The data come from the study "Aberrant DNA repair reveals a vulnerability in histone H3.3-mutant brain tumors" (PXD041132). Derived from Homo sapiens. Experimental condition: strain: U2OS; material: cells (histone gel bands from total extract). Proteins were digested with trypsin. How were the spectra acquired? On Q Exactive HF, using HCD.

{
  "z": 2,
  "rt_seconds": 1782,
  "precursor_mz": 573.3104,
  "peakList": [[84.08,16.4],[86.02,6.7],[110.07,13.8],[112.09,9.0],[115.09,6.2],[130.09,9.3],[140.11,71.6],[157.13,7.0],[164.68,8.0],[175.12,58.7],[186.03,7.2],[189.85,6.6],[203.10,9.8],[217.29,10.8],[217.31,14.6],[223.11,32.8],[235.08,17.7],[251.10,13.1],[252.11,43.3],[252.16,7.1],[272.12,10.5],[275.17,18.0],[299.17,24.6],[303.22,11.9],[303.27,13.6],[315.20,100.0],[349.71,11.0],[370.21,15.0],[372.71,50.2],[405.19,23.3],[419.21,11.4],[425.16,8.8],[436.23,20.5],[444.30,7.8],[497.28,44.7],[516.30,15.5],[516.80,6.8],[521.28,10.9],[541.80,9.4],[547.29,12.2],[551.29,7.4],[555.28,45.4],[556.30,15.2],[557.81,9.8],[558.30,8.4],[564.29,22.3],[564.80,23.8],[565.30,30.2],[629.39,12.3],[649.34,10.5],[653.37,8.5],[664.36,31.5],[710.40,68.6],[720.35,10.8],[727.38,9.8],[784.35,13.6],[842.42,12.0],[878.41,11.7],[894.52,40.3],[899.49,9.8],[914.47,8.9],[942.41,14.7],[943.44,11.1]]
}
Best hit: NHK[+56.0262]GGVPPQR (90%)
PTMs: propionylation on K3 | Formula: C49H80N18O14 | Calculated mass: 1144.6101 Da | Mass error: -3.4 ppm | Bond coverage: 5 of 9 | Taxon: Homo sapiens | Measured neutral mass: 1144.606 Da
Interpreted peaks: 710.40 = y(7); 175.12 = y(1); 497.28 = y(4); 252.11 = b(2); 894.52 = y(8); 565.30 = p-NH3++ isotope; 299.17 = int(K[+56.0262]GG); 564.80 = p-NH3++; 436.23 = b(3); 235.08 = b(2)-NH3; 110.07 = H immonium; 419.21 = b(3)-NH3; 649.34 = b(6); 112.09 = R-NH3 immonium; 653.37 = y(6)